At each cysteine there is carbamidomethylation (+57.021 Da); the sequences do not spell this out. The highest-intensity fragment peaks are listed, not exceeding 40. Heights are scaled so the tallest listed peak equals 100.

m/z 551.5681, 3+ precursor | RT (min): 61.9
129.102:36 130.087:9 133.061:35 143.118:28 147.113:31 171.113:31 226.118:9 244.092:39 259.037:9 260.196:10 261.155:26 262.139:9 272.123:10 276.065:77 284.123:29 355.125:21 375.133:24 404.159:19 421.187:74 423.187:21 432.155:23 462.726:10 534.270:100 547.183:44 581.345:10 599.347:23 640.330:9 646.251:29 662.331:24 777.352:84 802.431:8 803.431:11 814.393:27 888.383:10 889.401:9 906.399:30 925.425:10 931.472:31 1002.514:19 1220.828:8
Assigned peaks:
534.270,y4
777.352,y6
276.065,b2
421.187,y3
547.183,b5
244.092,int(N[Deamidated]Q)
129.102,y1-H2O
147.113,y1
906.399,y7
646.251,b6
261.155,y2
375.133,b3
662.331,y5
432.155,b4
404.159,y3-NH3
272.123,int(VGD)
888.383,y7-H2O
130.087,y1-NH3
Putative peptide: DCVGDVTEN[Deamidated]QICNK [strong]
Modifications: deamidation on N9; Calculated monoisotopic mass: 1651.6818 Da; Precursor mass error: +0.4 ppm; Share of listed intensity explained: 65%; Backbone bonds with an ion: 12 of 13; Protein match: Thrombospondin-1 (THBS1, P07996); Residues: 530-543; Precursor neutral mass: 1651.682 Da

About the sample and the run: Biological source: Homo sapiens. Recorded for this sample: strain: OVCAR433; material: exosomes from cell culture; health: epithelial ovarian cancer; method: Q Exactive LC-MS/MS. For digestion, trypsin was used. Fragmentation mode: HCD.